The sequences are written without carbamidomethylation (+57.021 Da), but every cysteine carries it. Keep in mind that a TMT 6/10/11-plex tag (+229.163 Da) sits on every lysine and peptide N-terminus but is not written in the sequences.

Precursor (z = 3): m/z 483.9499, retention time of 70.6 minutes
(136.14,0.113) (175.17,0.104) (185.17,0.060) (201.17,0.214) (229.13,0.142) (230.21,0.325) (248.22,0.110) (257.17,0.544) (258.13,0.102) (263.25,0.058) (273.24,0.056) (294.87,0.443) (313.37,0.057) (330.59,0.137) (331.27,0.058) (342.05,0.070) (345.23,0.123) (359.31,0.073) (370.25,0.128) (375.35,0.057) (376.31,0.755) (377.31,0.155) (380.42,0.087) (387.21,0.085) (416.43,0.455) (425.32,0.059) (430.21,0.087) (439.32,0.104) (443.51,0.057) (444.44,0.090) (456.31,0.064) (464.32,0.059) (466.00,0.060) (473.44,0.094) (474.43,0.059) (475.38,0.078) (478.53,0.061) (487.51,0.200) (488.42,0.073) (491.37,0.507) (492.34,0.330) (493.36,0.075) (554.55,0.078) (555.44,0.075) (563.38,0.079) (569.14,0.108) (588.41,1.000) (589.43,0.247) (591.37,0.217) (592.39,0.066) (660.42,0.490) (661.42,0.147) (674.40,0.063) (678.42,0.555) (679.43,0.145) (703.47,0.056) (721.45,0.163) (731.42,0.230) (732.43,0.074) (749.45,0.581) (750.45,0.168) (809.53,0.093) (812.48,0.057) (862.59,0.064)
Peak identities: 376.31: y1, 491.37: y2, 588.41: y3, 294.87: y3^2+, 387.21: y5^2+, 430.21: y6^2+, 345.23: b1, 591.37: b3, 678.42: b4, 749.45: b5, 375.35: b5^2+, 862.59: b6, 359.31: y1-17, 660.42: b4-18, 731.42: b5-18, 464.32: a2, 563.38: a3, 377.31: y1 M+1, 589.43: y3 M+1, 592.39: b3 M+1, 661.42: b4-18 M+1, 679.43: b4 M+1, 732.43: b5-18 M+1, 750.45: b5 M+1
Best match: DFVSALPDK, very strong, 99%
Modified residues: only the fixed ones; Monoisotopic mass: 1448.8281 Da; Mass error: -0.1 ppm; Protein's organism: Homo sapiens; Measured neutral mass: 1448.828 Da

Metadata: The biological material was derived from Homo sapiens. Enzyme used for proteolysis: trypsin. The fragmentation method was HCD, and the measurements were made on Orbitrap Fusion. Low-resolution MS/MS; allow 0.5 m/z on fragment masses.